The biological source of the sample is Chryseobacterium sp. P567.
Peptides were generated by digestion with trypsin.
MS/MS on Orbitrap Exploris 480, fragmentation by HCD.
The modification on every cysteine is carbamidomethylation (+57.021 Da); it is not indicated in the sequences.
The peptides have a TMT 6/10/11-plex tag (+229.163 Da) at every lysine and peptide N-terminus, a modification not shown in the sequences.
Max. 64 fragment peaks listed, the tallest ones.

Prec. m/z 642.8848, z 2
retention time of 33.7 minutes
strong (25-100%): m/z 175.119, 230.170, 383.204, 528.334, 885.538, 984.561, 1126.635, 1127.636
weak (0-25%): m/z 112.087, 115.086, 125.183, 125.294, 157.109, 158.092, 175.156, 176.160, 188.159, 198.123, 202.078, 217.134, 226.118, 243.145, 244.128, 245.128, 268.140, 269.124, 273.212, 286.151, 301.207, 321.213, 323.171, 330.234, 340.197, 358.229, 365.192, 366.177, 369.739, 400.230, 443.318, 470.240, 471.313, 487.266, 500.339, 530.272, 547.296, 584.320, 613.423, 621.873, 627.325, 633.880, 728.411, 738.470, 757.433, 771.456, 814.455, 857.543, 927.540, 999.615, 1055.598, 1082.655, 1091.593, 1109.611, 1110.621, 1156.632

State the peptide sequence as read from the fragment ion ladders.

A precursor at m/z 642.8848 with charge 2+ means a neutral mass of 1283.755 Da.

Stepping through the y ions from the C-terminus, beginning from water plus a proton (19.018):
y1 175.119: +156.101 = R
y3 400.230: +225.111 = a gap (could be P + Q, in either order)
y4 547.296: +147.066 = F
y6 757.433: +210.137 = a gap (could be L/I + P, in either order)
y7 814.455: +57.022 = G
y8 927.540: +113.085 = L/I
y9 984.561: +57.021 = G
The last y ion falls 300.20 short of MH+, which corresponds to A with the terminal +229.16

Take a proton (1.007) as the start and read the b series from the N-terminus:
b1 301.207: +300.200 = A with the terminal +229.16
b2 358.229: +57.022 = G
b3 471.313: +113.084 = L/I
b4 528.334: +57.021 = G
b6 738.470: +210.136 = a gap (could be L/I + P, in either order)
b7 885.538: +147.068 = F
Difference between MH+ less water and the last b ion: 381.21 = a stretch of undetermined residues

Sequence with mass gaps: AGLG<210.136>F<225.111>R. L stands for leucine or isoleucine, which have the same mass.

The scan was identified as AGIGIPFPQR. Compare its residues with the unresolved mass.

IP weighs 210.137, for the gap of 210.136.
PQ weighs 225.111, for the gap of 225.111.
Whole peptide: calculated 1283.755 Da, measured 1283.755.

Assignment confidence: 99%
Assignments:
112.087 imm(R-NH3)
157.109 y1-H2O
158.092 y1-NH3
175.119 y1
198.123 internal PQ-CO
217.134 internal PF-CO
226.118 internal PQ
230.170 intact tag
245.128 internal PF
273.212 a1
286.151 y2-NH3
301.207 b1
330.234 a2
358.229 b2
383.204 y3-NH3
400.230 y3
443.318 a3
470.240 internal PFPQ
471.313 b3
500.339 a4
528.334 b4
530.272 y4-NH3
547.296 y4
627.325 y5-NH3
633.880 p-H2O++
738.470 b6
757.433 y6
814.455 y7
857.543 a7
885.538 b7
927.540 y8
984.561 y9